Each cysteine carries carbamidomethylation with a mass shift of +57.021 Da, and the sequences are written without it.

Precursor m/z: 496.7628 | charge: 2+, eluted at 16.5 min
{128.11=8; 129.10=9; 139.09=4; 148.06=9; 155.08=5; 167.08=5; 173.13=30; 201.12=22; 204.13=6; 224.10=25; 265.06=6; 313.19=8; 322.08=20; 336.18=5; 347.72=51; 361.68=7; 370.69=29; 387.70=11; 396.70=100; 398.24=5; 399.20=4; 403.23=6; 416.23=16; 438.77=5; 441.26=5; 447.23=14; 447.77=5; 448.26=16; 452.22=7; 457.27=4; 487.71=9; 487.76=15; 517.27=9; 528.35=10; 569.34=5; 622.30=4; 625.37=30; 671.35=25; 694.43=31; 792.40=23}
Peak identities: y7++ at 396.70; y7-H3PO4++ at 347.72; y7-H3PO4 at 694.43; a2 at 173.13; y7 at 792.40; b2 at 201.12; prec-H2O++ at 487.76; y8++ at 447.23; y7-H2O++ at 387.70; y5 at 528.35; y1-H2O at 129.10; y2 at 204.13; internal PS[+79.9663] at 265.06; prec-H3PO4++ at 447.77; y8-H3PO4++ at 398.24
What it could be:
- VTPS[+79.9663]PVKGK, 0.98
Mods: phosphorylation on S4
Elemental formula: C41H74N11O15P
Theoretical neutral mass: 991.5103 Da
Error: +0.7 ppm
Matched intensity: 55%
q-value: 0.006
From protein: Nuclear ubiquitous casein and cyclin-dependent kinase substrate 1 (NUCKS1, Q9H1E3)
Position in protein: 178-186
Organism: Homo sapiens
Measured neutral mass: 991.511 Da

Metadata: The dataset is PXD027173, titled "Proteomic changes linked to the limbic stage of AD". Sample species: Homo sapiens. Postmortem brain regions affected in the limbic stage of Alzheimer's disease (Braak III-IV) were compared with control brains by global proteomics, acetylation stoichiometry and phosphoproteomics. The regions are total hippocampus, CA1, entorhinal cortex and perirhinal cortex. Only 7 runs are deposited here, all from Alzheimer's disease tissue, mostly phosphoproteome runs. Cleavage enzyme: trypsin. Fragment spectra were generated by HCD and measured on Q Exactive HF.